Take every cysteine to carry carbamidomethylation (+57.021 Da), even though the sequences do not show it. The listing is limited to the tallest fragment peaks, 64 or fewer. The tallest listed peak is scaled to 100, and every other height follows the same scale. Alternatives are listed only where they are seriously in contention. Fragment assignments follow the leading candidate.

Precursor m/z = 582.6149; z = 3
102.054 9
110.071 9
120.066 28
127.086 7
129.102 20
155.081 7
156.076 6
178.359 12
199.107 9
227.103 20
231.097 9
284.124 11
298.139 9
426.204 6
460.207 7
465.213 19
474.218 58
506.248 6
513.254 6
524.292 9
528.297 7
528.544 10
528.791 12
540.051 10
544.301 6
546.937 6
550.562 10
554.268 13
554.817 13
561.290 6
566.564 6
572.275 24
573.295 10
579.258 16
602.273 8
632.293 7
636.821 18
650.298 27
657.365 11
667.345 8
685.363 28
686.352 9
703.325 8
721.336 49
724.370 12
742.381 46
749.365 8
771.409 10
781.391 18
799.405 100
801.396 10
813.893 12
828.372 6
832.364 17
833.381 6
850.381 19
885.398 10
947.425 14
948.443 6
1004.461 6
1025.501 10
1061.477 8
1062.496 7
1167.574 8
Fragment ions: a1 = 102.054, y1 = 120.066, internal GP-CO = 127.086, internal GP = 155.081, internal PE-CO = 199.107, internal PE = 227.103, y2-H2O = 231.097, internal GPE = 284.124, internal PEA = 298.139, b4-H2O = 426.204, internal KSDE = 460.207, y9-H2O^2 = 465.213, y9^2 = 474.218, b10^2 = 513.254, b5-H2O = 554.268, b5 = 572.275, y5 = 579.258, y6-H2O = 632.293, y6 = 650.298, a6 = 657.365, b6-H2O = 667.345, b6 = 685.363, y7-H2O = 703.325, y7 = 721.336, b7-H2O = 724.370, b7 = 742.381, b15^2 = 749.365, a8 = 771.409, b8-H2O = 781.391, b8 = 799.405, b16^2 = 813.893, y8-H2O = 832.364, y8 = 850.381, y9 = 947.425, y10 = 1004.461, b10 = 1025.501, y11 = 1061.477, b12 = 1167.574
Peptide: ESRAQLGGPEAAKSDET
Confidence in the match: confident
Modifications: none
Theoretical neutral mass: 1744.8228 Da
Share of listed intensity explained: 74%
Bonds covered: 10 of 16
From protein: Heat shock protein beta-1 (HSPB1, P04792)
Taxon: Homo sapiens
Measured neutral mass: 1744.823 Da
Termini: one end was not made by the enzyme
Residues whose order the peaks leave open: E1-Q5, K13-D15

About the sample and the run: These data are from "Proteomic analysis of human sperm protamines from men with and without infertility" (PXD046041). Species of origin: Homo sapiens. Sample details: material: sperm; extract: acid-extracted protamines, gel bands of protamine 1 and 2. Digestion protease: chymotrypsin. Analysis was carried out on Orbitrap Fusion Lumos.